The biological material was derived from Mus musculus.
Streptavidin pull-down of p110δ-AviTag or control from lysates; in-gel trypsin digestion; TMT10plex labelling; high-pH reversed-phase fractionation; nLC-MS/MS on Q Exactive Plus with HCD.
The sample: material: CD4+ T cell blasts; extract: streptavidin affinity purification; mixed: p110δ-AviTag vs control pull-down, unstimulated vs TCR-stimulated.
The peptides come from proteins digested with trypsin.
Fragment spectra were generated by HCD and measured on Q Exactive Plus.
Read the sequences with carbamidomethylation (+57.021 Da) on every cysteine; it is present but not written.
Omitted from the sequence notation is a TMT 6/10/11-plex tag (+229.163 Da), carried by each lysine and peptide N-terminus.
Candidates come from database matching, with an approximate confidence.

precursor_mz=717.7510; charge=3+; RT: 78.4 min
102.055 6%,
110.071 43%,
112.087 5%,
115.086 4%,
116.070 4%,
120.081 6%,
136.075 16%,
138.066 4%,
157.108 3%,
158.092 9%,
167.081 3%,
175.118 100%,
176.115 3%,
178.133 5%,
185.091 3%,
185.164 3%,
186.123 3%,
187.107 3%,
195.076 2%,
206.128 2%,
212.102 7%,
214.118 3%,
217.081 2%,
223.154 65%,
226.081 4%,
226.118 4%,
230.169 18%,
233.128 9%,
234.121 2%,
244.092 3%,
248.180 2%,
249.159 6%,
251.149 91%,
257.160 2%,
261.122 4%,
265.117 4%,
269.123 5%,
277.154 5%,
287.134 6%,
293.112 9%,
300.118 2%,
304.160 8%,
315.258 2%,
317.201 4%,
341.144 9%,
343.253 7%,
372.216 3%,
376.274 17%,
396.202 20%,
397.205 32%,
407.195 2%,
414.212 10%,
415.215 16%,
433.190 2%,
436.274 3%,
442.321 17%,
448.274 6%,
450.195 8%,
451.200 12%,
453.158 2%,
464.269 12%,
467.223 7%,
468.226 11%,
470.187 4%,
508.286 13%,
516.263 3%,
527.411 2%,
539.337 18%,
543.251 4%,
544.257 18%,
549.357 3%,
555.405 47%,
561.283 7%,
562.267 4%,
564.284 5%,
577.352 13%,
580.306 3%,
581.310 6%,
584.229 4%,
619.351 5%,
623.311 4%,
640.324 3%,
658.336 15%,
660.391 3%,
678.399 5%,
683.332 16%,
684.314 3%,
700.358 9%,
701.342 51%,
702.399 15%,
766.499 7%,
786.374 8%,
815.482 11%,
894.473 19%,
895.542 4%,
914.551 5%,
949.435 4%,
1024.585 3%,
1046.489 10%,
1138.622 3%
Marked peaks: y1 +K (376.274); y2 +Y (539.337); y3 +Y (702.399); y4 +I (815.482); y5 +V (914.551); b1 +I (343.253); b2 +V (442.321); b3 +I (555.405); b5 +PN (766.499); b6 +E (895.542); b7 +E (1024.585); b8 +N (1138.622); a1 (315.258); a3 (527.411); immonium E (102.055); immonium Y (136.075); tag ion (230.169)
Match: IVIPNEENVVIYYK
Reliability: 0.99
Mods: only the fixed ones
Molecular formula: C96[13C]8H165N19[15N]2O27
Calculated monoisotopic mass: 2150.2393 Da
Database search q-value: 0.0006